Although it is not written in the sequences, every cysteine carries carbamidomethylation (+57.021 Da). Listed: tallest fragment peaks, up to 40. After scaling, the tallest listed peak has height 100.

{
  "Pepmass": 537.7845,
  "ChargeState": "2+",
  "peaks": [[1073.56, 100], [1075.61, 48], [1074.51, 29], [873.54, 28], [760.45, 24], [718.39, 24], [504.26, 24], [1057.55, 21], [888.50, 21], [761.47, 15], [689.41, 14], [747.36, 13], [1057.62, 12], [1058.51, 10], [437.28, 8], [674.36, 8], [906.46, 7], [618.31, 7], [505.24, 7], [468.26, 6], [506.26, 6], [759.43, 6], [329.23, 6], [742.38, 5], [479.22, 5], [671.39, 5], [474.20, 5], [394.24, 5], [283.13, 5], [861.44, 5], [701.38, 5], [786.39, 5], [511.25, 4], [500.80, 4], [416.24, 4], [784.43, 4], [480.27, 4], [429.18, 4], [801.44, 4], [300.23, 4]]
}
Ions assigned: 504.26 is y4, 718.39 is y5, 416.24 is y6^2, 888.50 is y7, 701.38 is y5-NH3
Candidate peptides: {"GEGIK[hydroxyisobutyryl]MTPR": "uncertain, 40%"}

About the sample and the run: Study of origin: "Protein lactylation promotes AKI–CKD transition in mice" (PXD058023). organism=Mus musculus. Sample conditions: material: kidney. Peptides were generated by digestion with trypsin. Spectra were acquired on timsTOF Pro. Note that fragments of known charge are reported as if singly charged.